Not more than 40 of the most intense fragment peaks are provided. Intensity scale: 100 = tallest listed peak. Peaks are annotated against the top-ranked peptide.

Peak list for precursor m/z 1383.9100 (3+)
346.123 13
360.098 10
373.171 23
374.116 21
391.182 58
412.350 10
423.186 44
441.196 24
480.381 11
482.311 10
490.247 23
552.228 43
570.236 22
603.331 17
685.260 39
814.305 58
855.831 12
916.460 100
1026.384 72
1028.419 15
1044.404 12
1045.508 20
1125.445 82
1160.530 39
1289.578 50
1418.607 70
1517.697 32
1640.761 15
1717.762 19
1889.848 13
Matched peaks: y3 391.18 | y4 490.25 | y5 603.33 | y8 916.46 | y9 1045.51 | y10 1160.53 | y11 1289.58 | y12 1418.61 | y13 1517.70 | y15 1717.76 | b4 441.20 | b5 570.24 | b6 685.26 | b7 814.31 | b9 1044.40 | y3-H2O 373.17 | b4-H2O 423.19 | b5-H2O 552.23 | b9-H2O 1026.38 | b10-H2O 1125.45 | int. TED 346.12 | int. EDE 374.12
Match: (pyro)-QDLTEDEETVEDSIIEDEDDEAEVEEDEPTDLVEDK [high, 90%]
PTMs: cyclisation to pyroglutamate on the N-terminus
Elemental formula: C169H257N37O84
Calculated mass: 4148.6976 Da
Precursor mass error: +2.5 ppm
Backbone bonds with an ion: 15 of 35
Species: Homo sapiens
Stretches of unproven order: Q1-T4, E8-T9, V10-E21, A22-E23, P29-D31, E34-K36

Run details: In terms of species, the sample is from Homo sapiens. Sample conditions: material: cultured cells; medium: RPMI 1640 with 10% fetal calf serum. Peptides were fragmented with HCD.